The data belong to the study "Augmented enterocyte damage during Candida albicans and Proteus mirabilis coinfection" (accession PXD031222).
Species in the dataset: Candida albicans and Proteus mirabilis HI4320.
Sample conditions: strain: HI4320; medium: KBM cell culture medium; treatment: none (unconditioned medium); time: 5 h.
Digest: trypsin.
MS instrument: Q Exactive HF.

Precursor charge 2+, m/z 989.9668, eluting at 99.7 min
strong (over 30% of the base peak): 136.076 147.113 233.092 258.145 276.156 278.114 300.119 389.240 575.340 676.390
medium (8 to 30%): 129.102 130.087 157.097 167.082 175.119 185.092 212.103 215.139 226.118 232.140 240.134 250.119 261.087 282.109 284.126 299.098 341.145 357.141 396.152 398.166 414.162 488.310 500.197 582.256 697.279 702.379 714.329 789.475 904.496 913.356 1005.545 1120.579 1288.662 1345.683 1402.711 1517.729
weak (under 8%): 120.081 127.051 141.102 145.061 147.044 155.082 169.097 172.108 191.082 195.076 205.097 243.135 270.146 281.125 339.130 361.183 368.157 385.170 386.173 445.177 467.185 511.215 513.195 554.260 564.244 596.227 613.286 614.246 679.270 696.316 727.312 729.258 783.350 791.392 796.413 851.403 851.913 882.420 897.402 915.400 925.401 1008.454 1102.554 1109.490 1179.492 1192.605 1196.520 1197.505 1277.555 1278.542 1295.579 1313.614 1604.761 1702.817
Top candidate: YNPSN[Deamidated]GGPADTDLTSVIEK
Certainty: 99%
Could also be: none in contention
Modified residues: deamidation on N5; Mass error: +1.2 ppm; Backbone bonds with an ion: 16 of 18; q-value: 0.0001; Source protein: Phosphoglucomutase (pgm, B4ESN8); Residues: 157-175; Neutral mass: 1977.919 Da; Order not shown by the fragments: Y1-N2, P8-A9
Identified fragments: y1 147.113; y2 276.156; y3 389.240; y4 488.310; y5 575.340; y6 676.390; y7 789.475; y8 904.496; y9 1005.545; y10 1120.579; y12 1288.662; y13 1345.683; y14 1402.711; y15 1517.729; y16 1604.761; y17²⁺ 851.403; b2 278.114; y1-H2O 129.102; y1-NH3 130.087; y2-H2O 258.145; y10-H2O 1102.554; b2-NH3 261.087; b4-NH3 445.177; a2 250.119; int(PA-CO) 141.102; int(GP) 155.082; int(PS-CO) 157.097; int(PS-H2O) 167.082; int(PA) 169.097; int(PS) 185.092; int(NP) 212.103; int(LT) 215.139; int(GPA) 226.118; int(IE) 243.135; int(PSN[Deamidated]-H2O) 282.109; int(PAD) 284.126; int(PSN[Deamidated]) 300.119; int(GPAD) 341.145; int(PSN[Deamidated]G) 357.141; int(PADT) 385.170; int(NPSN[Deamidated]) 414.162; int(PADTD) 500.197; int(PSN[Deamidated]GGP) 511.215; int(PADTDL) 613.286; Y immonium 136.076